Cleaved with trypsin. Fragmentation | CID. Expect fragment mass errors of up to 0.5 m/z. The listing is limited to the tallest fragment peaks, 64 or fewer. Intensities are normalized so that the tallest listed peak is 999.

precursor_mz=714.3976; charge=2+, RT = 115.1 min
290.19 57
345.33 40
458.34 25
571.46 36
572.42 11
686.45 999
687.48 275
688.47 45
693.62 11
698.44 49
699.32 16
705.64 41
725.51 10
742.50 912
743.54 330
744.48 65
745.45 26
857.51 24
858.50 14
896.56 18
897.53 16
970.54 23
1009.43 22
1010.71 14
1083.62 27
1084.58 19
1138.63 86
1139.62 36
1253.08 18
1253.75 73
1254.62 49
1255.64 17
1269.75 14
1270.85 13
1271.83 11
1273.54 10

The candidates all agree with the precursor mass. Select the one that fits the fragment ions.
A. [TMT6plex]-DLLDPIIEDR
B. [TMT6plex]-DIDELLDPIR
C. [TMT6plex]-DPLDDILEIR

A, which is [TMT6plex]-DLLDPIIEDR.

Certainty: 99%
Labelled peaks: 290.19 [y2], 345.33 [b1], 458.34 [b2], 571.46 [b3], 572.42 [b3 M+1], 686.45 [b4], 687.48 [b4 M+1], 705.64 [precursor-H2O^2+], 742.50 [y6], 743.54 [y6 M+1], 857.51 [y7], 858.50 [y7 M+1], 896.56 [b6], 970.54 [y8], 1083.62 [y9], 1084.58 [y9 M+1], 1138.63 [b8], 1139.62 [b8 M+1], 1253.75 [b9], 1254.62 [b9 M+1]